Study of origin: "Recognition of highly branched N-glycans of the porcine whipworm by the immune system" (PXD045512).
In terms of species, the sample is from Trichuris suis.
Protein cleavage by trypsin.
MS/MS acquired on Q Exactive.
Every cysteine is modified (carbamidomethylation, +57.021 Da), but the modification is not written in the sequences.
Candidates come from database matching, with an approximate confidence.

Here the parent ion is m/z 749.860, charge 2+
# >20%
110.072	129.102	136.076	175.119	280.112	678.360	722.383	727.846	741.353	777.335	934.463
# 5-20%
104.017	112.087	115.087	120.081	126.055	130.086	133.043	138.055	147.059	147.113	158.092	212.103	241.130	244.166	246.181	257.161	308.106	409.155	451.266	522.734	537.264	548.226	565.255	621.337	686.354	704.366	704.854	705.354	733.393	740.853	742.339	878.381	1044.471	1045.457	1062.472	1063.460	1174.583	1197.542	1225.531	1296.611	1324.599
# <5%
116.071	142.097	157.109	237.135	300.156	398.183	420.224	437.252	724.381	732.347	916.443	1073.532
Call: CFTRPDTPSYVR
Estimated confidence: secure, 99%
Chemical formula: C65H99N19O20S | Monoisotopic mass: 1497.7034 Da | Cleavages seen: 8 of 11 | Precursor neutral mass: 1497.705 Da | Residues whose order the peaks leave open: C1-F2, P5-D6, P8-S9
Peak labels: imm. R-NH3 = 112.087; imm. F = 120.081; a1 = 133.043; imm. Y = 136.076; y1-H2O = 157.109; y1-NH3 = 158.092; y1 = 175.119; y2-NH3 = 257.161; a2 = 280.112; b2 = 308.106; b3 = 409.155; y3-NH3 = 420.224; y3 = 437.252; b9-H2O^2 = 522.734; a4 = 537.264; b4-NH3 = 548.226; b4 = 565.255; y5 = 621.337; y6-NH3 = 705.354; y6 = 722.383; precursor-H2O^2 = 740.853; precursor-NH3^2 = 741.353; b6 = 777.335; b7 = 878.381; y8 = 934.463; b9 = 1062.472; y9-NH3 = 1073.532; y10-NH3 = 1174.583; a10 = 1197.542; b10 = 1225.531; a11 = 1296.611; b11 = 1324.599